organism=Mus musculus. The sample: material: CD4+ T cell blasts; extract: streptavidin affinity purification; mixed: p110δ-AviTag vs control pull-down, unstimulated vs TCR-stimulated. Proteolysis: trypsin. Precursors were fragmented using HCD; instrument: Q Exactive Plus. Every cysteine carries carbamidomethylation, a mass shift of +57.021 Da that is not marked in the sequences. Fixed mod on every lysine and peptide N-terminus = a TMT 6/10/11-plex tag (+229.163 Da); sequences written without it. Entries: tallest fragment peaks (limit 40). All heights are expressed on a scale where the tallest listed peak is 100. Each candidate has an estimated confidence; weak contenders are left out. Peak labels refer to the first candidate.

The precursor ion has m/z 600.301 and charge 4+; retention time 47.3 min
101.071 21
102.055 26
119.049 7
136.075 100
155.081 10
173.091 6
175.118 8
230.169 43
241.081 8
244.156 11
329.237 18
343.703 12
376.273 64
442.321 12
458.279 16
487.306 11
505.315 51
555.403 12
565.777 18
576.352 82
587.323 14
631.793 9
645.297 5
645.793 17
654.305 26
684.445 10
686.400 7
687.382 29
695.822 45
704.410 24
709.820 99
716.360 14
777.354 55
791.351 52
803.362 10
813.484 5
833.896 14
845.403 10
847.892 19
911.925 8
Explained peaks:
376.273: y1
505.315: y2
576.352: y3
704.410: y4
329.237: b1
458.279: b2
587.323: b3
716.360: b4
845.403: b5
565.777: b7^2
645.793: b8^2
709.820: b9^2
791.351: b10^2
847.892: b11^2
911.925: b12^2
487.306: y2-H2O
244.156: y2-H2O^2
686.400: y4-H2O
687.382: y4-NH3
343.703: y4-H2O^2
101.071: Q immonium
102.055: E immonium
136.075: Y immonium
230.169: cleaved tag
Match: VEEEEERCQYLQAEK
Confidence: almost certain, 99%
PTMs: only the fixed ones | Monoisotopic mass: 2397.1888 Da | Matched intensity: 76%